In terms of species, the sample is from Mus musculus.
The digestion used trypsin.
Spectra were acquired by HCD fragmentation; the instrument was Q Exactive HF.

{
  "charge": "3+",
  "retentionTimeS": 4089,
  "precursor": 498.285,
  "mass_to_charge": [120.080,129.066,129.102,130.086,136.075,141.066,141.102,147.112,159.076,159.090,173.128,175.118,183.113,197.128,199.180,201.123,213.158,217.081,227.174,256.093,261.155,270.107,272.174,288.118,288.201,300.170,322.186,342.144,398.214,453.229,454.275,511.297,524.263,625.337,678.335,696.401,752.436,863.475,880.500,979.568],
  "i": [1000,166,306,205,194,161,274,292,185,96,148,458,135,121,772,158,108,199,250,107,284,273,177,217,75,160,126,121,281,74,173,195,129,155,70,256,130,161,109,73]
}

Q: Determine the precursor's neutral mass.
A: 1491.833 Da. Working: subtract the proton mass 1.00728 from the m/z, then multiply by 3.

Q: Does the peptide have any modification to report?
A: Negative.

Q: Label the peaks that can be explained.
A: 129.102 [y1-H2O], 130.086 [y1-NH3], 147.112 [y1], 199.180 [a2], 227.174 [b2], 261.155 [y2], 270.107 [int. ASE-H2O], 288.118 [int. ASE], 398.214 [y3], 511.297 [y4], 625.337 [y11-NH3 2+], 752.436 [y6], 863.475 [y7-NH3], 880.500 [y7], 979.568 [y8]

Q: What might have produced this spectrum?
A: LLASEVQQLLHNK, 99%